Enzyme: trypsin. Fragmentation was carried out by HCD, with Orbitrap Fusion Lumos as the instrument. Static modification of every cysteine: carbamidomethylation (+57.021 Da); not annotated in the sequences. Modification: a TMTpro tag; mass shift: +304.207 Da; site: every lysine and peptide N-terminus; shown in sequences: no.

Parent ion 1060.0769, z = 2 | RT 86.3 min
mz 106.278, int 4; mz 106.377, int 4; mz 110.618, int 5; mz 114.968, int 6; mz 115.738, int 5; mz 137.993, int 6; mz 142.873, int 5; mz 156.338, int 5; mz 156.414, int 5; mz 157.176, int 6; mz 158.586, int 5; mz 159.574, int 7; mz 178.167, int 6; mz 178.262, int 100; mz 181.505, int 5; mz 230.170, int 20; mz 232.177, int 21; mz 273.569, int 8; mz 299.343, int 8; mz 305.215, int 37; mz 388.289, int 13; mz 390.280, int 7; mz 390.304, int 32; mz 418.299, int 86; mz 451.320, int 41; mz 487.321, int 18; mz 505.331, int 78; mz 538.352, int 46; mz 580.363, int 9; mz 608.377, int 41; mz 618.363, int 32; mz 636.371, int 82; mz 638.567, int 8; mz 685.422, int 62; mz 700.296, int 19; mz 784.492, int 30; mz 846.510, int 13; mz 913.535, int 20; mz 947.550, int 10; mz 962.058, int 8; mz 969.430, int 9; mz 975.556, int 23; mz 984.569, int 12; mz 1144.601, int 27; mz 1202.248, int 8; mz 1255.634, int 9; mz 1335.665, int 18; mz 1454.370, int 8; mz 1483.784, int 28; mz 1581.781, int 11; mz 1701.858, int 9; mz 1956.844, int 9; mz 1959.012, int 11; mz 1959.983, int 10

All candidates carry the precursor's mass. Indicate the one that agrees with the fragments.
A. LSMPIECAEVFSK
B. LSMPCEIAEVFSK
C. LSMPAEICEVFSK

The answer is A. Matched ions (b and y): 15 for A, 13 for B and 12 for C.

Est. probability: 99%
Peaks accounted for: 305.22 cleaved tag; 390.30 a(1); 418.30 b(1); 451.32 y(1); 487.32 b(2)-H2O; 505.33 b(2); 538.35 y(2); 608.38 a(3); 618.36 b(3)-H2O; 636.37 b(3); 685.42 y(3); 700.30 int. PIECAE; 784.49 y(4); 846.51 b(5); 913.54 y(5); 975.56 b(6); 984.57 y(6); 1144.60 y(7); 1255.63 y(8)-H2O; 1335.67 b(9); 1483.78 y(10); 1701.86 y(12)